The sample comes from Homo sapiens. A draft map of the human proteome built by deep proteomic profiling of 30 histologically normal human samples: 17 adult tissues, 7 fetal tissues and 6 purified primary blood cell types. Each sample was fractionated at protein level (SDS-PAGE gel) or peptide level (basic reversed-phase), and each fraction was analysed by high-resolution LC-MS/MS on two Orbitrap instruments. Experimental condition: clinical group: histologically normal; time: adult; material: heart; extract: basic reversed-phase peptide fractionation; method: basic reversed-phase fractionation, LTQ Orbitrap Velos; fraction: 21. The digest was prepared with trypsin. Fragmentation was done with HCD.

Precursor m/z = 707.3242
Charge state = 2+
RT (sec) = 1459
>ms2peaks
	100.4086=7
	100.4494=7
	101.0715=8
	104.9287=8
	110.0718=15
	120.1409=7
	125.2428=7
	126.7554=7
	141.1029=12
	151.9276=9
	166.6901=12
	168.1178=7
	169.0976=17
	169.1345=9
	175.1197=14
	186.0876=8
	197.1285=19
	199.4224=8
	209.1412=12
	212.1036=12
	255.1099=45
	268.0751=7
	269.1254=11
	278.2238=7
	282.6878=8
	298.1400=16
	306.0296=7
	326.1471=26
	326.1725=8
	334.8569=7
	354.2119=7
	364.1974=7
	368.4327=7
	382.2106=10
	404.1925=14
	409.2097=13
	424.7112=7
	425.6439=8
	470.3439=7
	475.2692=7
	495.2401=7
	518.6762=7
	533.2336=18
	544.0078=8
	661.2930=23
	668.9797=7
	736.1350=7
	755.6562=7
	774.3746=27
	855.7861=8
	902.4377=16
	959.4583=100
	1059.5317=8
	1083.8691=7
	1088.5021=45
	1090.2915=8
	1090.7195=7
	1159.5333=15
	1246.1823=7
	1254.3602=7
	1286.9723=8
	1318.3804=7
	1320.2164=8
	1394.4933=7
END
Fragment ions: {"y1": 175.1197, "y3": 404.1925, "y4": 533.2336, "y5": 661.2930, "y6": 774.3746, "y7": 902.4377, "y8": 959.4583, "y9": 1088.5021, "y10": 1159.5333, "b3": 255.1099, "b4": 326.1471, "PA-CO internal": 141.1029, "PA internal": 169.0976, "GQ internal": 186.0876, "PAE internal": 298.1400, "imm(Q)": 101.0715}
Top hit: [Carbamyl]-GGPAEGQLQENDR, probability 99%
Mass error: +4.1 ppm
Intensity explained: 50%
Cleavages seen: 9 of 12
Measured neutral mass: 1412.634 Da